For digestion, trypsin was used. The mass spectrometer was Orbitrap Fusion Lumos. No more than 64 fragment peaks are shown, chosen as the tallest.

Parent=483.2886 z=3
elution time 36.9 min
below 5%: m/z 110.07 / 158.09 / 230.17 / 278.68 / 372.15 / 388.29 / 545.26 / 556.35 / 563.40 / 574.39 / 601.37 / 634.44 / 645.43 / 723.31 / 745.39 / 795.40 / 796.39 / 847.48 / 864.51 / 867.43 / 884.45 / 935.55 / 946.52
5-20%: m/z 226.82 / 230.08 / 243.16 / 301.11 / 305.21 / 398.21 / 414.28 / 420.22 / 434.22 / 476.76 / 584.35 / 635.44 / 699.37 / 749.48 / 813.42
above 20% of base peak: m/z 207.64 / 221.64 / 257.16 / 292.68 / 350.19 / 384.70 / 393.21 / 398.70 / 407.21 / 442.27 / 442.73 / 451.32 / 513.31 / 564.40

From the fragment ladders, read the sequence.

Precursor m/z 483.2886, charge 3+, neutral mass 1446.844 Da.

Stepping through the y ions from the C-terminus, beginning from water plus a proton (19.018):
y1 451.32: +432.30 = K(+304.21)
y2 564.40: +113.08 = L/I
y3 635.44: +71.04 = A
y4 749.48: +114.04 = N
y5 864.51: +115.03 = D
y6 935.55: +71.04 = A
Going from the last y ion to the whole peptide (MH+): 512.30 = maybe A + H, after taking off the terminal +304.21; order not shown

The b ions, taken from the N-terminus, build up from a proton (1.007):
b1 442.27: +441.26 = H with the terminal +304.21
b2 513.31: +71.04 = A
b3 584.35: +71.04 = A
b4 699.37: +115.02 = D
b5 813.42: +114.05 = N
b6 884.45: +71.03 = A
Last b ion to MH+ minus water: 545.39 = maybe K(+304.21) + L/I; order not shown

Calculated mass 1446.844 Da; matched peptide (+304.21)-HAADNALK(+304.21). The steps do not tell L from I, so the letters chosen there are not shown by the ladders.

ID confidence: 99%
Labelled peaks: y1 (451.32), b5^2 (407.21), b4^2 (350.19), b1 (442.27), b2^2 (257.16), b1^2 (221.64), y2 (564.40), b6^2 (442.73), b5-NH3^2 (398.70), b3^2 (292.68), b2 (513.31), y3 (635.44), a1 (414.28), b4 (699.37), tag ion (305.21), b3 (584.35), b5 (813.42), b5-H2O^2 (398.21), b6-NH3^2 (434.22), internal ADN (301.11), y4 (749.48), internal DN (230.08), internal AADN (372.15), y5 (864.51), H immonium (110.07), b6 (884.45), y5-NH3 (847.48), a3 (556.35), y6 (935.55), b6-NH3 (867.43), b5-H2O (795.40), b5-NH3 (796.39)